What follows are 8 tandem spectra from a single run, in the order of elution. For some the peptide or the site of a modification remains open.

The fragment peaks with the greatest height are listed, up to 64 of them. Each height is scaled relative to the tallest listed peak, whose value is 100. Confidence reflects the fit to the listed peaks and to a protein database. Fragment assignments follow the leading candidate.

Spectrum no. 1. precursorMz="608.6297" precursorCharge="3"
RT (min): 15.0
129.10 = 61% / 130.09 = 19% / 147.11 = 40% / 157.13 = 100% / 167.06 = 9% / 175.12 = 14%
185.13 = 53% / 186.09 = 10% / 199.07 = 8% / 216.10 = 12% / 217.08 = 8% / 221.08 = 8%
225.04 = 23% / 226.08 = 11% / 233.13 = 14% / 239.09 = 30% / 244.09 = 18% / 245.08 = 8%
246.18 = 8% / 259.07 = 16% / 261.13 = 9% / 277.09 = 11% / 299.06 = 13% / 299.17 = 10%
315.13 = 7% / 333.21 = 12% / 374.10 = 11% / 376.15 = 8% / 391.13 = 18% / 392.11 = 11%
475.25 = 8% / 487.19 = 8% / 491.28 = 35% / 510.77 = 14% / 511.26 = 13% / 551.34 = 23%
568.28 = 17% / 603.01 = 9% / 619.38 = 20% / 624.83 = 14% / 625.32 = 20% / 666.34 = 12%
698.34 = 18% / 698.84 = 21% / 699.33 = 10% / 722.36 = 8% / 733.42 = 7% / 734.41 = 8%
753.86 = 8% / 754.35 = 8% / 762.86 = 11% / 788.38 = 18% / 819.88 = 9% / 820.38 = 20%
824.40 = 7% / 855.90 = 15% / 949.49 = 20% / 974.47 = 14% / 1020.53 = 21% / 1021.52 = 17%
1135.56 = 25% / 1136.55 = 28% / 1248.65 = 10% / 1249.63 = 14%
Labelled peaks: {"157.13": "a2", "129.10": "y1-18", "185.13": "b2", "147.11": "y1", "491.28": "y5", "1135.56": "y11", "1020.53": "y10", "698.84": "y13(2+)+i", "949.49": "y9", "820.38": "y15(2+)", "625.32": "b6-64", "619.38": "y6", "130.09": "y1-17", "788.38": "y15-64(2+)", "698.34": "y13(2+)", "244.09": "internal EN", "568.28": "y11(2+)", "259.07": "internal EM(+15.99)-18", "855.90": "y16(2+)", "624.83": "y12(2+)", "233.13": "internal M(+15.99)L-28", "510.77": "y10(2+)", "333.21": "y3", "666.34": "y13-64(2+)", "216.10": "internal EN-28", "226.08": "internal EN-18", "762.86": "y14(2+)", "277.09": "internal EM(+15.99)", "392.11": "internal N(+0.98)EM(+15.99)", "374.10": "internal N(+0.98)EM(+15.99)-18", "1248.65": "y12", "261.13": "internal M(+15.99)L", "754.35": "y14-17(2+)", "217.08": "internal SE", "753.86": "y14-18(2+)", "376.15": "internal M(+15.99)LD", "246.18": "y2", "199.07": "internal SE-18", "245.08": "internal N(+0.98)E", "475.25": "y9(2+)", "733.42": "y7"}
Sequence: LAN(+0.98)EM(+15.99)LDASENKGTSVK
Probability correct: 0.90
Next best: LANEM(+15.99)LDASENKGTSVK via the M+1 peak, 0.05
Observed mass: 1822.867 Da

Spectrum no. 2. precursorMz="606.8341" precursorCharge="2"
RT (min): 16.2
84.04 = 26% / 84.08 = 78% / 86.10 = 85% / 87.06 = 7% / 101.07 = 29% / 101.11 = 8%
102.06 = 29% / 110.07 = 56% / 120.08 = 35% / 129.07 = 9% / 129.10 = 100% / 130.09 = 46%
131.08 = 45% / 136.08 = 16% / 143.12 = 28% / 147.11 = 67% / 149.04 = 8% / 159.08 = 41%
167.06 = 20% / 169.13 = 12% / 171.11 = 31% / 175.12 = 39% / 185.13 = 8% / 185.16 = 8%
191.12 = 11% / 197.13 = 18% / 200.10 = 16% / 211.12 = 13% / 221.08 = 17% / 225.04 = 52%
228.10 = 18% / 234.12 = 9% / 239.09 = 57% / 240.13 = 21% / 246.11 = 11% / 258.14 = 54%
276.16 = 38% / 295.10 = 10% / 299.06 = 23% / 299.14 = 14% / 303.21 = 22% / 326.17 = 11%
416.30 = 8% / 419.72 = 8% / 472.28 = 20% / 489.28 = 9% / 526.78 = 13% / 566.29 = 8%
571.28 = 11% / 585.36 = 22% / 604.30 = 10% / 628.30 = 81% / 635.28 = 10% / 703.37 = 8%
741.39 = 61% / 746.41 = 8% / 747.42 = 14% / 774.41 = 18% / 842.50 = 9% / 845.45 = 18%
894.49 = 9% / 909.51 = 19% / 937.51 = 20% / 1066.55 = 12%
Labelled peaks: {"129.10": "y1-18", "86.10": "L/I immonium", "628.30": "b5", "84.08": "K-17 immonium", "147.11": "y1", "741.39": "b6", "258.14": "y2-18", "130.09": "y1-17", "276.16": "y2", "102.06": "E immonium", "84.04": "E-18 immonium", "585.36": "y5", "472.28": "y4", "937.51": "b8", "909.51": "a8", "211.12": "b2-17", "1066.55": "b9", "326.17": "internal DLP", "419.72": "b7(2+)", "101.11": "K immonium"}
Sequence: ARVE(+57.02)DLPVEK
Probability correct: 0.35
Next best: ARVED(+57.02)LPVEK, 0.25; (+57.02)-ARVEDLPVEK, 0.15
Observed mass: 1211.654 Da

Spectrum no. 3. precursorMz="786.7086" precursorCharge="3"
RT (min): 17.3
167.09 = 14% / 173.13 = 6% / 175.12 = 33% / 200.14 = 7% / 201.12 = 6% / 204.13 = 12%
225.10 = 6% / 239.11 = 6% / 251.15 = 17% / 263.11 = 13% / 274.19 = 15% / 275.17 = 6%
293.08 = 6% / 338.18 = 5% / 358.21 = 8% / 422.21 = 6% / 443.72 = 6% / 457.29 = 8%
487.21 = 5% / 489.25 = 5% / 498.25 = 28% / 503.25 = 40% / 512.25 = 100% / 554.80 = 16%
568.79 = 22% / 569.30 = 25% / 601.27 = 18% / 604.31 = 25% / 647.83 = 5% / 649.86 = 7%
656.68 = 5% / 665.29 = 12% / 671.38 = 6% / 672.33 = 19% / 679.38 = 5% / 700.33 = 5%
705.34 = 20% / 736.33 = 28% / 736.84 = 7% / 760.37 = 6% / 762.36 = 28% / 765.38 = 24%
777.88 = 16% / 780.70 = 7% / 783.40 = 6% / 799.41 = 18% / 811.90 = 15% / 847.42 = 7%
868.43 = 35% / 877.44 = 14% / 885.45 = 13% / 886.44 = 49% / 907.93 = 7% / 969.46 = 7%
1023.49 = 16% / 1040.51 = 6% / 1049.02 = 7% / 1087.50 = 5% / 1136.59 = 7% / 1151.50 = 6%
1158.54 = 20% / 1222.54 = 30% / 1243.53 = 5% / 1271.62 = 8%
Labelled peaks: {"512.25": "b10(2+)", "886.44": "b9", "503.25": "b10-18(2+)", "868.43": "b9-18", "1222.54": "y13", "736.33": "y8", "762.36": "b15(2+)", "569.30": "b11(2+)+i", "604.31": "b12(2+)", "765.38": "precursor-64(3+)", "568.79": "b11(2+)", "1158.54": "y13-64", "705.34": "b14(2+)", "672.33": "y8-64", "601.27": "b6", "799.41": "b8", "251.15": "internal HI", "1023.49": "b10", "811.90": "b16(2+)", "204.13": "y2", "665.29": "y7", "1271.62": "y14-64", "358.21": "y4-64", "780.70": "precursor-18(3+)", "736.84": "y15(2+)", "847.42": "b17(2+)", "1136.59": "b11", "1151.50": "y12", "225.10": "internal SH", "443.72": "b9(2+)", "275.17": "y3", "422.21": "y4", "700.33": "b7", "1087.50": "y12-64", "338.18": "internal SHI", "647.83": "b13(2+)"}
Sequence: (+57.02)-GASRGDVVSHIASDNVAGGEM(+15.99)AGK
Probability correct: 0.70
Next best: none
Observed mass: 2357.104 Da

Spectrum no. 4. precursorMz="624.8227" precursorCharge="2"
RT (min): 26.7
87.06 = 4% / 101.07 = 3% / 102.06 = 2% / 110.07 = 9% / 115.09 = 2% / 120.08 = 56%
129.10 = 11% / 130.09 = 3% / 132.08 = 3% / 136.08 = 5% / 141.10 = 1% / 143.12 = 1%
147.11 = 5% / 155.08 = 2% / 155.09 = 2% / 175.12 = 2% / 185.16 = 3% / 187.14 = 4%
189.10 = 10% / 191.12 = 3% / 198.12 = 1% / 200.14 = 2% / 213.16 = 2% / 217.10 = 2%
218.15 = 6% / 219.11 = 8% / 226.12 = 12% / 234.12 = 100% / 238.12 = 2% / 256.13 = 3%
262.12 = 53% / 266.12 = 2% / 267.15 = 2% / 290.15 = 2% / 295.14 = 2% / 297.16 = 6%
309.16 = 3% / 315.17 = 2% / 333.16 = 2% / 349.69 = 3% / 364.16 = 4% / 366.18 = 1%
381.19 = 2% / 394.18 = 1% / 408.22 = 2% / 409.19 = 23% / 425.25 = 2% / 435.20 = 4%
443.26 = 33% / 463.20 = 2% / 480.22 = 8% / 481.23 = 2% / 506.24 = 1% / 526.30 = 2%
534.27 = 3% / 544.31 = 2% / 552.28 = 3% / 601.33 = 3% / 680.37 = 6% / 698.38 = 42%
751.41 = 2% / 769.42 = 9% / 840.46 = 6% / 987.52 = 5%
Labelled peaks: {"234.12": "a2", "120.08": "F immonium", "262.12": "b2", "698.38": "y7", "443.26": "y4", "409.19": "b3", "226.12": "internal PQ", "129.10": "y1-18", "769.42": "y8", "219.11": "internal FA", "480.22": "b4", "297.16": "internal PQA", "840.46": "y9", "680.37": "y7-18", "218.15": "y2", "147.11": "y1", "987.52": "y10", "87.06": "a1", "349.69": "y7(2+)", "552.28": "internal PGTPQA", "101.07": "Q immonium", "256.13": "internal PGT", "191.12": "internal FA-28", "130.09": "y1-17", "601.33": "y6", "544.31": "y5", "155.08": "internal PG", "425.25": "y4-18", "526.30": "y5-18", "200.14": "y2-18", "295.14": "internal FF", "267.15": "internal FF-28", "290.15": "internal FAA", "238.12": "internal PGT-18", "751.41": "y8-18", "381.19": "a3", "366.18": "internal FFA", "198.12": "internal PQ-28"}
Sequence: (+57.02)-GFFAAPGTPQAK
Probability correct: 0.70
Next best: none
Observed mass: 1247.631 Da

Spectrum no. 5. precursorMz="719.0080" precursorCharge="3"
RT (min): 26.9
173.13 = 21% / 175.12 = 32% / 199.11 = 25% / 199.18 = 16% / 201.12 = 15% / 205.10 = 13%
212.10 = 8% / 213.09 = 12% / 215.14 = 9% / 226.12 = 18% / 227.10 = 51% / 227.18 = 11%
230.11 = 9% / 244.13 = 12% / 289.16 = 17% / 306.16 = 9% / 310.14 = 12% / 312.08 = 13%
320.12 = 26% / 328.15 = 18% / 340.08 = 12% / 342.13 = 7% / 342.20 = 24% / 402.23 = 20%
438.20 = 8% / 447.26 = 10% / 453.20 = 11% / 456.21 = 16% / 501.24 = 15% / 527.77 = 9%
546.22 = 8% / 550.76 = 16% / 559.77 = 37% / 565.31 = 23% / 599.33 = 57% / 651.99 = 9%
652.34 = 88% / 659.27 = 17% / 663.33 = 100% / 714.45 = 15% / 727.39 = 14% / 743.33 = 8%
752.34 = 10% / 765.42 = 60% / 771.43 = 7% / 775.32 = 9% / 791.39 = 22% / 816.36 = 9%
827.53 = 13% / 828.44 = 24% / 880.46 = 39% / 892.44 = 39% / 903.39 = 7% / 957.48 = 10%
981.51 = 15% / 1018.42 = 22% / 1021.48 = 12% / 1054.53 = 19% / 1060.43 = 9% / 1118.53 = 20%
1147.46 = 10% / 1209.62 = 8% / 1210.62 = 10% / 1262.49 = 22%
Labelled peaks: {"652.34": "y6", "765.42": "y7", "175.12": "y1", "565.31": "y5", "1262.49": "b11", "1018.42": "b9", "659.27": "b6", "447.26": "y8(2+)", "1147.46": "b10", "752.34": "b13(2+)", "743.33": "b13-18(2+)", "903.39": "b8"}
Sequence: SN(+0.98)GNREPFDEDKLSGGLYR
Probability correct: 0.90
Next best: SNGN(+0.98)REPFDEDKLSGGLYR, 0.05
Observed mass: 2154.002 Da

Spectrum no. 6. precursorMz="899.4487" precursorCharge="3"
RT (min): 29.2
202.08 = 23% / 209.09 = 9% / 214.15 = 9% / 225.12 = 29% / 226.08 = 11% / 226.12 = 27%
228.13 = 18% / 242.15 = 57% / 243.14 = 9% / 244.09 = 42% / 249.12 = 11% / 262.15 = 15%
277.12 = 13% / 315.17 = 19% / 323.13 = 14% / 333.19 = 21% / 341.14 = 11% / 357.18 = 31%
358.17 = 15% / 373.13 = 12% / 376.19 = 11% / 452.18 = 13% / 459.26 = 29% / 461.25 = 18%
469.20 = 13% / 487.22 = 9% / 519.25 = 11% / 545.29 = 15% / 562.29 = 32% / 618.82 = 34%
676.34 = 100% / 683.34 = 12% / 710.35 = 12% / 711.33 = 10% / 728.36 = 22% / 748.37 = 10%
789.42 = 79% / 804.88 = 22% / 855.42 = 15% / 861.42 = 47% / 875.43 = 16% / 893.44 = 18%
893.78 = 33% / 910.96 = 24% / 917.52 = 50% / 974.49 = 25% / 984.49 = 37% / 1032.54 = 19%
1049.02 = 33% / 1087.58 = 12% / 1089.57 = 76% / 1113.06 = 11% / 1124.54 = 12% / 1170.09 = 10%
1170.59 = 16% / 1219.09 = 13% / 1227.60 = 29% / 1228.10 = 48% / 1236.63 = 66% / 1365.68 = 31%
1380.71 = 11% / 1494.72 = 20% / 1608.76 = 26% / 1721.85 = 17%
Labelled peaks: {"676.34": "y6", "789.42": "y7", "1089.57": "y10", "1236.63": "y11", "242.15": "b2", "917.52": "y8", "1228.10": "y21(2+)+i", "861.42": "y15(2+)", "244.09": "internal QD", "984.49": "y17(2+)", "618.82": "y11(2+)", "1049.02": "y18(2+)", "893.78": "precursor-17(3+)+i", "562.29": "y5", "357.18": "b3", "1365.68": "y12", "225.12": "b2-17", "459.26": "y8(2+)", "1227.60": "y21(2+)", "1608.76": "y14", "974.49": "b8", "910.96": "y16(2+)", "728.36": "b6", "804.88": "y14(2+)", "333.19": "y3", "1494.72": "y13", "1032.54": "y9", "461.25": "y4", "893.44": "precursor-17(3+)", "228.13": "internal LN", "1721.85": "y15", "875.43": "b7", "1170.59": "y20(2+)+i", "262.15": "y2", "358.17": "internal DNK", "545.29": "y10(2+)", "277.12": "internal EF", "1219.09": "y21-17(2+)", "683.34": "y12(2+)", "1087.58": "b9", "373.13": "internal NEE", "710.35": "b6-18", "376.19": "internal EFV", "1113.06": "y19(2+)", "519.25": "internal NKEF", "249.12": "internal EF-28", "711.33": "b6-17", "1170.09": "y20(2+)", "487.22": "internal DNKE", "243.14": "internal NK", "214.15": "a2"}
Sequence: IQDNKEFVLNEEFGDKINTQASR via the M+1 peak
Probability correct: 0.99
Next best: none
Observed mass: 2695.324 Da (M+1 peak)

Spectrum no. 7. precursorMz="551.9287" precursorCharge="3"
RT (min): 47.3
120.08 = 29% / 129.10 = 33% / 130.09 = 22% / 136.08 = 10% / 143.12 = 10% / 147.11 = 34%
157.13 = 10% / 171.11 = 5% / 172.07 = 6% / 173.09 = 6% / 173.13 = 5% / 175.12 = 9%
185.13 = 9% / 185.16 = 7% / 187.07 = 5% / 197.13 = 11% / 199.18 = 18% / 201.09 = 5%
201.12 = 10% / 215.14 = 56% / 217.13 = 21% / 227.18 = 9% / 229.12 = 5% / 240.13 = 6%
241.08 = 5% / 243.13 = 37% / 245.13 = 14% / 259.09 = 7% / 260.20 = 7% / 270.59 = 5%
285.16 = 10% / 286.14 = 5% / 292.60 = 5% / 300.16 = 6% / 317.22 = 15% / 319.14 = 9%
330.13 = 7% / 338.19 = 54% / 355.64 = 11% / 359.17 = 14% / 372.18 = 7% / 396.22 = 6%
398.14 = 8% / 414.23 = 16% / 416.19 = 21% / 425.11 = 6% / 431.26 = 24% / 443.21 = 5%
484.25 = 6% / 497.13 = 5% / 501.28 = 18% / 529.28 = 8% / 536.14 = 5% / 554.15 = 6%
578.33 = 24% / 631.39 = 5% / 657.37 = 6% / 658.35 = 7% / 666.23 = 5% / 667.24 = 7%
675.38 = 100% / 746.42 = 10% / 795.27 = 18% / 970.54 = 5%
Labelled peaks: no ion series assigned
Sequence: no confident match
Observed mass: 1652.764 Da

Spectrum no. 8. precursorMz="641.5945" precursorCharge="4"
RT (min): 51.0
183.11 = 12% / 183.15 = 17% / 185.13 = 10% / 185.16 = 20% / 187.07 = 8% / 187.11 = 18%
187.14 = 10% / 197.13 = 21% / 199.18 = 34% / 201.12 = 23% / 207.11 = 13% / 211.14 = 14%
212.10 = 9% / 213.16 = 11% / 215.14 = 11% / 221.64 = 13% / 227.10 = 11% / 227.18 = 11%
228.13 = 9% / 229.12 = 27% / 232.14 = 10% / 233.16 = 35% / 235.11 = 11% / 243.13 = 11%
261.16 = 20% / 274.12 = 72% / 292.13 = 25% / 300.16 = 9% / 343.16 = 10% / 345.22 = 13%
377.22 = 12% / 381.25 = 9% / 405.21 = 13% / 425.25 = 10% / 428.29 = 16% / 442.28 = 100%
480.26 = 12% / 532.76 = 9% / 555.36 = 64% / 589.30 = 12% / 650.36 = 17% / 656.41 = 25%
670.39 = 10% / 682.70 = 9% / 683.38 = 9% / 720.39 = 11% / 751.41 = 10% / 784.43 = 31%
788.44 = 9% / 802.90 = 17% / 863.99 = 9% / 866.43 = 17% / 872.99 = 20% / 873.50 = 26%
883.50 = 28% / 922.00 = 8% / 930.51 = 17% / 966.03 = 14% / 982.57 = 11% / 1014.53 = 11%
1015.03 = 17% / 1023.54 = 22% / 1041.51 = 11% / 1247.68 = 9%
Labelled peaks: no ion series assigned
Sequence: no peptide assigned
Observed mass: 2562.349 Da

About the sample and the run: Sample species: Aliivibrio salmonicida LFI1238. Experimental condition: strain: LFI1238; medium: minimal medium with 1% beta-chitin as sole carbon source; time: mid-exponential phase. Digested with trypsin. The peptide ions were fragmented by HCD; the mass spectrometer was Q Exactive.